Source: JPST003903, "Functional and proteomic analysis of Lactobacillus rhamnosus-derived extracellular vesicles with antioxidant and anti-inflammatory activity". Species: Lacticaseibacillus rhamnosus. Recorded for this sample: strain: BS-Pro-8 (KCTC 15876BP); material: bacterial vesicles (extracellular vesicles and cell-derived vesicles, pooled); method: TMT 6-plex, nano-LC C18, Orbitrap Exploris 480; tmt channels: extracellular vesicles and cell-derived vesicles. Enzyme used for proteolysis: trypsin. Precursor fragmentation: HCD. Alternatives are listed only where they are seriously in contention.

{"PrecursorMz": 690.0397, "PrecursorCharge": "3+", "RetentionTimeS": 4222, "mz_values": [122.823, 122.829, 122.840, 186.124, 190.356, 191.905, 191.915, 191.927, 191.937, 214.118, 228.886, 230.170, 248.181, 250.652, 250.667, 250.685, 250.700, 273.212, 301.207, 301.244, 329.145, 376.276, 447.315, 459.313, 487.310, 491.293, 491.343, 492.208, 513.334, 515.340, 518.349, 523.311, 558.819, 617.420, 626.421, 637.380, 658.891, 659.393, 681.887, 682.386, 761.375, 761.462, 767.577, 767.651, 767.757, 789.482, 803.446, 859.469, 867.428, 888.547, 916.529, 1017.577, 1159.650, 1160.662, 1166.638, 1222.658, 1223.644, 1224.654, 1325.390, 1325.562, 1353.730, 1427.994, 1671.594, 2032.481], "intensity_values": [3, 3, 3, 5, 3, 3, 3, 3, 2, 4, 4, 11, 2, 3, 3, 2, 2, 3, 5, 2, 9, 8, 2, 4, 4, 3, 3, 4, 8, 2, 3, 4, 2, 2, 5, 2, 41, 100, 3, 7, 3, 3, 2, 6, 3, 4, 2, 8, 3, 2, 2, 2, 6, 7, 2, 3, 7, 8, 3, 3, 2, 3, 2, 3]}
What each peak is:
  376.276 y1 +K[TMT6plex]
  447.315 y2 +A
  518.349 y3 +A
  617.420 y4 +V
  867.428 b6
  230.170 whole tag
Top hit: [TMT6plex]-QAM[Oxidation]GYALNNDQVAAK[TMT6plex]
Estimated confidence: 90%
Modifications: a TMT 6/10/11-plex tag on the N-terminus, oxidation on M3 and a TMT 6/10/11-plex tag on K15
Elemental formula: C83[13C]8H148N22[15N]2O28S
Calculated monoisotopic mass: 2067.0825 Da
Precursor mass error: +7.1 ppm
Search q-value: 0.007
Residues whose order the peaks leave open: Q1-A6, L7-Q11